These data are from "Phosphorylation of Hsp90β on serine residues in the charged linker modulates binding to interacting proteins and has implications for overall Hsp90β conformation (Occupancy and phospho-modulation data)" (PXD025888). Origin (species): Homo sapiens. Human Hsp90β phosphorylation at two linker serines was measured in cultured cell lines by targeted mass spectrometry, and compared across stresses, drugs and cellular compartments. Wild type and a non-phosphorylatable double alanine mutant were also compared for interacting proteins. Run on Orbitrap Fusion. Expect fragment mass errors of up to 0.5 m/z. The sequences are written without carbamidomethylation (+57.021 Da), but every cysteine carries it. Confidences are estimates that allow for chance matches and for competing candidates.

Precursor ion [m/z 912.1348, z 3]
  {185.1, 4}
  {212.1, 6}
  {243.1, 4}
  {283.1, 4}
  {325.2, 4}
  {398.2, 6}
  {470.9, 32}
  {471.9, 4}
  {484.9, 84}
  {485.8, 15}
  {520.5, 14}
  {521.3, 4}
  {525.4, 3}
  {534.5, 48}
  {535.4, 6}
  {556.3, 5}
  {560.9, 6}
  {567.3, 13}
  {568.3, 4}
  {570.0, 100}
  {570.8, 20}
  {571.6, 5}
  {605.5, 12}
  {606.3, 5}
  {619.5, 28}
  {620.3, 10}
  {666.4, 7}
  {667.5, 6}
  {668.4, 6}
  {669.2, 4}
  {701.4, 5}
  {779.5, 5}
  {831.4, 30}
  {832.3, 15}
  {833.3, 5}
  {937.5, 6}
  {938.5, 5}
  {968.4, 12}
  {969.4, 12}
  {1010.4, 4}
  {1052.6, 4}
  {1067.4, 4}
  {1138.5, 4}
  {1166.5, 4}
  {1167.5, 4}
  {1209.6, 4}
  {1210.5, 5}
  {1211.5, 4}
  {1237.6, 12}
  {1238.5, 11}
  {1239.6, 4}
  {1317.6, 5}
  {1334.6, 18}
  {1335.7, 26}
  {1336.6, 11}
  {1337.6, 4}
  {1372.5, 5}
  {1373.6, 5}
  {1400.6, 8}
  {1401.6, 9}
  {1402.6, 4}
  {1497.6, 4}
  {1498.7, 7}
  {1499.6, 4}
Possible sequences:
1) IR(+10.01)YESGDHVAVYPANDSALVNQLGK(+8.01): confident, 99%
Theoretical neutral mass: 2733.3841 Da; Bonds covered: 13 of 24; Protein: NADPH--cytochrome P450 reductase (POR, P16435); Protein positions: 312-336; Taxon: Homo sapiens; Precursor neutral mass: 2733.383 Da
Fragment assignments: 212.1 y2 | 325.2 y3 | 567.3 y5 | 666.4 y6 | 779.5 y7 | 937.5 y9 | 1052.6 y10 | 1166.5 y11 | 1334.6 y13 | 831.4 b7 | 968.4 b8 | 484.9 b8^2 | 1067.4 b9 | 534.5 b9^2 | 1138.5 b10 | 570.0 b10^2 | 1400.6 b12 | 1317.6 y13-17 | 1209.6 a11 | 619.5 y12^2 or b11^2 | 1237.6 y12 or b11 | 568.3 y5 M+1 | 832.3 b7 M+1 | 938.5 y9 M+1